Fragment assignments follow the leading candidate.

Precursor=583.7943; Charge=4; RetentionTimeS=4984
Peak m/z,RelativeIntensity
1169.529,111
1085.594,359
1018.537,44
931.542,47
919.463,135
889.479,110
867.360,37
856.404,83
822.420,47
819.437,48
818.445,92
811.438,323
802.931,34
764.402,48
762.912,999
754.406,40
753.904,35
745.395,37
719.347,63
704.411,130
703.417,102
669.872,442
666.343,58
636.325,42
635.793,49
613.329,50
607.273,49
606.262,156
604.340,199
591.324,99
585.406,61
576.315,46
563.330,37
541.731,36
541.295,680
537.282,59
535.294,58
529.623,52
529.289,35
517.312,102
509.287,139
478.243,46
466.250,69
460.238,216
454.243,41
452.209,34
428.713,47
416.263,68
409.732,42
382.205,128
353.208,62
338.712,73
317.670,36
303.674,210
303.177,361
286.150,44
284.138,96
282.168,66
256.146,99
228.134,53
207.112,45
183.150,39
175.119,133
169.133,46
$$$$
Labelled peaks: y1 (175.119); y2 (303.177); y5 (606.262); y6 (719.347); y7 (856.404); y7(2+) (428.713); y10 (1169.529); y11(2+) (635.793); b6 (591.324); b7 (704.411); b9 (931.542); y2-17 (286.150); a2 (183.150); a6 (563.330)
Peptide: LPVSHGIINMTPTDHLGMDQR 98%
Molecular formula: C99H162N30O31S2; Theoretical neutral mass: 2331.1464 Da; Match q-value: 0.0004; Species: Cupriavidus metallidurans; Termini: one end was not made by the enzyme

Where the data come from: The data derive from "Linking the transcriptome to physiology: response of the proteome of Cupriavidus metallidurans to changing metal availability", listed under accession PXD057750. Sample species: Cupriavidus metallidurans CH34. The proteins had been digested by trypsin. Measured on Orbitrap Exploris 480 (HCD).